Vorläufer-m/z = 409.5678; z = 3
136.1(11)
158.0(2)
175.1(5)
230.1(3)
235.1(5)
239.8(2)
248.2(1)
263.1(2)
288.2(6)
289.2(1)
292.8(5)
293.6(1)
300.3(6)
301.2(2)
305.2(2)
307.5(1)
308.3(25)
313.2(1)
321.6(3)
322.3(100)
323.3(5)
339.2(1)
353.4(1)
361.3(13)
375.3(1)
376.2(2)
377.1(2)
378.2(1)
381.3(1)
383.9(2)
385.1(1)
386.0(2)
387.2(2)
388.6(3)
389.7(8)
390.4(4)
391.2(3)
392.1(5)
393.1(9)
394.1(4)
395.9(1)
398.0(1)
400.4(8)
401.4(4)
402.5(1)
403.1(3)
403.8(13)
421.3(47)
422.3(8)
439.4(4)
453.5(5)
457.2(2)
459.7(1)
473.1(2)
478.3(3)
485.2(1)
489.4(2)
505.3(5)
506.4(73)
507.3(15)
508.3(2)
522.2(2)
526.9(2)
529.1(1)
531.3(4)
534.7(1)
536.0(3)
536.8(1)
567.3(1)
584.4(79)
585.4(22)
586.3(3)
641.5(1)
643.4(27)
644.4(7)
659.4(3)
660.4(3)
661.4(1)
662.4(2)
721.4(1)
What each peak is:
* 175.1 = y1 +R
* 322.3 = y2 +F
* 421.3 = y3 +V
* 584.4 = y4 +Y
* 292.8 = y4++
* 361.3 = y5++ +H
* 393.1 = b1 +(tmt)-Y
* 506.4 = b2 +I
* 643.4 = b3 +H
* 526.9 = b6++ +YVF
* 478.3 = a2
* 136.1 = imm Y
* 422.3 = y3 M+1
* 507.3 = b2 M+1
* 585.4 = y4 M+1
* 644.4 = b3 M+1
Peptide call: (tmt)-YIHYVFR
Certainty: 0.99
Other contenders: none
Modified residues: a TMT 6/10/11-plex tag on the N-terminus
Chemical formula: C58[13C]4H88N13[15N]O12
Theoretical neutral mass: 1225.6811 Da
Species: Homo sapiens
Order not fixed by the main ion series: none

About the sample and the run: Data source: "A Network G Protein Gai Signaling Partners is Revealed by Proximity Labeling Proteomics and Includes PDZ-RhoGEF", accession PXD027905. Sample: Homo sapiens. Protease: trypsin. The spectra come from Orbitrap Fusion, and fragmentation was by CID. Fragments were measured at unit resolution, so match them within 0.5 m/z.